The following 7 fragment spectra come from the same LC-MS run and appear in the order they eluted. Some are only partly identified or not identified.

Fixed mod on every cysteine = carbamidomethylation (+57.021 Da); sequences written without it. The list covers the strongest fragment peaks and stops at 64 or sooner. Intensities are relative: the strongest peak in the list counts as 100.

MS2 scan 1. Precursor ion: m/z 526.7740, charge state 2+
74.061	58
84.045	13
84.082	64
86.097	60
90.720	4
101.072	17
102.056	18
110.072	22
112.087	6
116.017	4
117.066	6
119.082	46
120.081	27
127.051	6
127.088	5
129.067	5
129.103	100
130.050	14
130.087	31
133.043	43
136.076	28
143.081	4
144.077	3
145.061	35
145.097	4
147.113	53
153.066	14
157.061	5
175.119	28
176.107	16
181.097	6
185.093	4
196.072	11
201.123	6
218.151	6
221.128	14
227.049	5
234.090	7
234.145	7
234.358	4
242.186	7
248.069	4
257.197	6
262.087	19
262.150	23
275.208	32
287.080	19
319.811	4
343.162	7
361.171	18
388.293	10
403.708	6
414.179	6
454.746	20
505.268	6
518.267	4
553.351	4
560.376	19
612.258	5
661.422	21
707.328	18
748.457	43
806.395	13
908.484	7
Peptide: (+43.01)-TCSTTALKK
ID confidence: 99%
Error: +0.2 ppm
Ions assigned: 74.061 -> Imm-T | 84.082 -> Imm-K-NH3 | 86.097 -> Imm-L/I | 117.066 -> a(1) | 129.103 -> y(1)-H2O | 130.087 -> y(1)-NH3 | 133.043 -> Imm-C(cam) | 145.061 -> b(1) | 147.113 -> y(1) | 257.197 -> y(2)-H2O | 275.208 -> y(2) | 287.080 -> b(2)-H2O | 361.171 -> int STTA | 388.293 -> y(3) | 454.746 -> y(8)²⁺ | 518.267 -> prec-NH3²⁺ | 560.376 -> y(5) | 661.422 -> y(6) | 748.457 -> y(7) | 908.484 -> y(8)

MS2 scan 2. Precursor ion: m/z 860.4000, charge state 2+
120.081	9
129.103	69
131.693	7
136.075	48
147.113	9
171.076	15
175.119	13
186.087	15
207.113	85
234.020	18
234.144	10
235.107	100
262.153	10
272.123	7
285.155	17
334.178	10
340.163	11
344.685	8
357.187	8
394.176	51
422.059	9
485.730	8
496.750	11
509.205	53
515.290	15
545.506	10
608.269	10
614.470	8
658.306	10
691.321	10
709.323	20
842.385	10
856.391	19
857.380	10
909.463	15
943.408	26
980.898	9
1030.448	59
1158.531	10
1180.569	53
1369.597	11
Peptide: (+43.01)-AYVGQKSSFTVDCSK
ID confidence: 45%
Next best: AYVGQK(+43.01)SSFTVDCSK 45%
Ions assigned, assuming the first: 120.081 -> Imm-F | 129.103 -> y(1)-H2O | 136.075 -> Imm-Y | 147.113 -> y(1) | 234.144 -> y(2) | 285.155 -> int VGQ | 394.176 -> y(3) | 509.205 -> y(4) | 608.269 -> y(5) | 691.321 -> y(6)-H2O | 709.323 -> y(6) | 856.391 -> y(7) | 943.408 -> y(8) | 1030.448 -> y(9) | 1158.531 -> y(10)

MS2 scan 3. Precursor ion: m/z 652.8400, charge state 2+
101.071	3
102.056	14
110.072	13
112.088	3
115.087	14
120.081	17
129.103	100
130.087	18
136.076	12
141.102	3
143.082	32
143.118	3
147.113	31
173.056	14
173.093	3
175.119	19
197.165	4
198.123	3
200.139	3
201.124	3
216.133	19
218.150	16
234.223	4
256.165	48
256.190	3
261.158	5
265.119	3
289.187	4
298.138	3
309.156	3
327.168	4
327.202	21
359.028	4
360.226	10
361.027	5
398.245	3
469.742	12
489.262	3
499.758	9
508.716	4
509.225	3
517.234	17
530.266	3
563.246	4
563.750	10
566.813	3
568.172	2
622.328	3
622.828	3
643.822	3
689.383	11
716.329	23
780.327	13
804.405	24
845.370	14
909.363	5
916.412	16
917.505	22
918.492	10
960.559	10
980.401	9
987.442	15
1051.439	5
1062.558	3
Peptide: (+43.01)-ESKLDSLEAAAK
ID confidence: 99%
Error: +2.7 ppm
Ions assigned: 102.056 -> Imm-E | 129.103 -> y(1)-H2O | 130.087 -> y(1)-NH3 | 147.113 -> y(1) | 173.056 -> b(1) | 200.139 -> y(2)-H2O | 201.124 -> y(2)-NH3 | 218.150 -> y(2) | 289.187 -> y(3) | 360.226 -> y(4) | 489.262 -> y(5) | 566.813 -> y(11)²⁺ | 689.383 -> y(7) | 804.405 -> y(8)

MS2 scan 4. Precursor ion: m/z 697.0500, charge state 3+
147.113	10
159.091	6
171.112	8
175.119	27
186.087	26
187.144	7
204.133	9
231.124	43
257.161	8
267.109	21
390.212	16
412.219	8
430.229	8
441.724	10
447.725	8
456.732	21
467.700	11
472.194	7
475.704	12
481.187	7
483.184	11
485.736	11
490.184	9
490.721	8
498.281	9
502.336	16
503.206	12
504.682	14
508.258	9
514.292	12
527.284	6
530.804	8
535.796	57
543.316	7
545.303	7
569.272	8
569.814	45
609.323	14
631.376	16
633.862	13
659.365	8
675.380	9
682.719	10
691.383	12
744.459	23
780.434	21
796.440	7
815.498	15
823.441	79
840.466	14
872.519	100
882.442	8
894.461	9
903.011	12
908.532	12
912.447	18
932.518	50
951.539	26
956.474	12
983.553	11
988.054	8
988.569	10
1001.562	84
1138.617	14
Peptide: (+43.01)-AAVGRPLDKHEGALETLLR
ID confidence: 90%
Error: -7.6 ppm
Ions assigned: 171.112 -> int AV | 175.119 -> y(1) | 186.087 -> b(2) | 257.161 -> a(3) | 267.109 -> int HE | 412.219 -> b(8)²⁺ | 498.281 -> b(5) | 502.336 -> y(4) | 535.796 -> b(10)-H2O²⁺ | 569.814 -> y(10)²⁺ | 609.323 -> b(11)²⁺ | 631.376 -> y(5) | 633.862 -> y(11)²⁺ | 691.383 -> y(12)²⁺ | 744.459 -> y(6) | 796.440 -> y(14)²⁺ | 815.498 -> y(7) | 823.441 -> b(8) | 872.519 -> y(8) | 903.011 -> y(16)²⁺ | 951.539 -> b(9) | 983.553 -> y(9)-H2O | 988.054 -> y(18)²⁺ | 1001.562 -> y(9) | 1138.617 -> y(10)

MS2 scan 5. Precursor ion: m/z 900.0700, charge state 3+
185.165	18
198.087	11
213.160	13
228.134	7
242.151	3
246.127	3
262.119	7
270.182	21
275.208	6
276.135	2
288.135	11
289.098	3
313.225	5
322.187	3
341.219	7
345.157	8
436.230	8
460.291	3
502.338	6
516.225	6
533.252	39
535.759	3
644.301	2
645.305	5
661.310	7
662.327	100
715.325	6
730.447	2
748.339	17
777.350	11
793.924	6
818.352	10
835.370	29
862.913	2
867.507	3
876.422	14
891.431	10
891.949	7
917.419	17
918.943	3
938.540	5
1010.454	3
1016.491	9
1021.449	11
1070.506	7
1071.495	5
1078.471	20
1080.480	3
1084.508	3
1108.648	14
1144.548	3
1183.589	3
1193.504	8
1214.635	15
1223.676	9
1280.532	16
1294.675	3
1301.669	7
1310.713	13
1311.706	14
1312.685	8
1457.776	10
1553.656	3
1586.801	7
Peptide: TTGGKDEEVVQCLSDGWSSQPTCR as its M+1 isotope
ID confidence: 90%
Ions assigned: 345.157 -> b(7)²⁺ | 516.225 -> y(4)-NH3 | 533.252 -> y(4) | 661.310 -> y(5) | 748.339 -> y(6) | 818.352 -> b(8) | 835.370 -> y(7) | 917.419 -> b(9) | 1016.491 -> b(10) | 1021.449 -> y(8) | 1078.471 -> y(9) | 1144.548 -> b(11) | 1193.504 -> y(10) | 1280.532 -> y(11) | 1553.656 -> y(13)

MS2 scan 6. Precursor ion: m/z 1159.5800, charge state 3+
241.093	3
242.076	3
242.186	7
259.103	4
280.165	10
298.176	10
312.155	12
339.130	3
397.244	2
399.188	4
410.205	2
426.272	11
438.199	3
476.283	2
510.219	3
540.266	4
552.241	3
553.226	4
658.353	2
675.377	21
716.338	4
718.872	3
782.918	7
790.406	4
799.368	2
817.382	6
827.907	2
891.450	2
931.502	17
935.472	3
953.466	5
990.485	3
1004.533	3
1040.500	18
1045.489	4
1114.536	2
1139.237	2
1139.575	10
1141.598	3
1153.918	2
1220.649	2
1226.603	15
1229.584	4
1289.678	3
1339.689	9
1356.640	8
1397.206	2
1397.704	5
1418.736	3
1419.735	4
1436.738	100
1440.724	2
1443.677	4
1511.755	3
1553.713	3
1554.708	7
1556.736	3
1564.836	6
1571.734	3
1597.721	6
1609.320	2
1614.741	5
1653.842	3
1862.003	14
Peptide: (+43.01)-QSPVDIDTHTAKYDPSLKPLSVSYDQATSLR as its M+1 isotope
ID confidence: 90%
Ions assigned: 241.093 -> b(2)-H2O | 242.076 -> b(2)-NH3 | 242.186 -> int LK | 259.103 -> b(2) | 280.165 -> int PSL-H2O | 298.176 -> int PSL | 312.155 -> int PVD | 339.130 -> b(3)-NH3 | 397.244 -> int PLSV | 399.188 -> int SPVD | 426.272 -> int PSLK | 438.199 -> b(4)-NH3 | 476.283 -> y(4) | 510.219 -> b(9)-NH3²⁺ | 540.266 -> int PVDID | 552.241 -> b(5)-H2O | 553.226 -> b(5)-NH3 | 658.353 -> y(6)-NH3 | 675.377 -> y(6) | 718.872 -> y(13)²⁺ | 782.918 -> y(14)²⁺ | 790.406 -> y(7) | 799.368 -> b(14)-NH3²⁺ | 931.502 -> y(17)²⁺ | 953.466 -> y(8) | 1040.500 -> y(9) | 1139.575 -> y(10) | 1220.649 -> y(22)²⁺ | 1226.603 -> y(11) | 1339.689 -> y(12) | 1397.206 -> y(25)²⁺ | 1397.704 -> y(25)²⁺ 13C | 1418.736 -> y(13)-H2O | 1419.735 -> y(13)-H2O 13C | 1436.738 -> y(13) | 1564.836 -> y(14) | 1597.721 -> b(14)-NH3 | 1609.320 -> y(29)²⁺ | 1614.741 -> b(14) | 1862.003 -> y(17)

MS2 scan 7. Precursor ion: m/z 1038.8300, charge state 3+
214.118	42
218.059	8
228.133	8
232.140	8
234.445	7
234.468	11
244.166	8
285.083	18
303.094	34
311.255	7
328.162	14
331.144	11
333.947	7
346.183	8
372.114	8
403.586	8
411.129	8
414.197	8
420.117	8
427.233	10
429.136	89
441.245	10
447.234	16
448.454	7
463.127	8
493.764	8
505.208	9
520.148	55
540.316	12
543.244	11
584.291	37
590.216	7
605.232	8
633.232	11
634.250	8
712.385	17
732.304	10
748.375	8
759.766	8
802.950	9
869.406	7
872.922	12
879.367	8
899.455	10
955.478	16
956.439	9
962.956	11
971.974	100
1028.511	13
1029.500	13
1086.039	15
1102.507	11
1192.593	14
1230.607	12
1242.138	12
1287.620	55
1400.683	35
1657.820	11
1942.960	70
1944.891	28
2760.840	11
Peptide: (+43.01)-GSDCGIVNVNIPTSGAEIGGAFGGEKHTGGGR
ID confidence: 99%
Error: +3.1 ppm
Ions assigned: 214.118 -> int VN | 218.059 -> int CG | 228.133 -> int NI | 232.140 -> y(2) | 285.083 -> b(3)-H2O | 303.094 -> b(3) | 328.162 -> int NVN | 331.144 -> int CGI | 346.183 -> y(4) | 414.197 -> int PTSGA | 420.117 -> int SDCG | 427.233 -> int VNVN | 441.245 -> int NVNI | 447.234 -> y(5) | 463.127 -> b(4) | 520.148 -> b(5) | 543.244 -> int PTSGAE | 584.291 -> y(6) | 605.232 -> a(6) | 633.232 -> b(6) | 712.385 -> y(7) | 732.304 -> b(7) | 872.922 -> y(19)²⁺ | 955.478 -> y(10) | 962.956 -> y(21)-H2O²⁺ | 971.974 -> y(21)²⁺ | 1028.511 -> y(22)²⁺ | 1230.607 -> y(13) | 1287.620 -> y(14) | 1400.683 -> y(15) | 1657.820 -> y(18) | 1942.960 -> y(21)

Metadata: Biological source: Homo sapiens. Sample conditions: material: lung tissue; clinical group: adjacent non-tumor lung; method: label-free LC-MS/MS, Q Exactive, basic reversed-phase fractionation; fraction: bRPLC fraction 12. Proteins were digested with trypsin. Fragmentation used: HCD.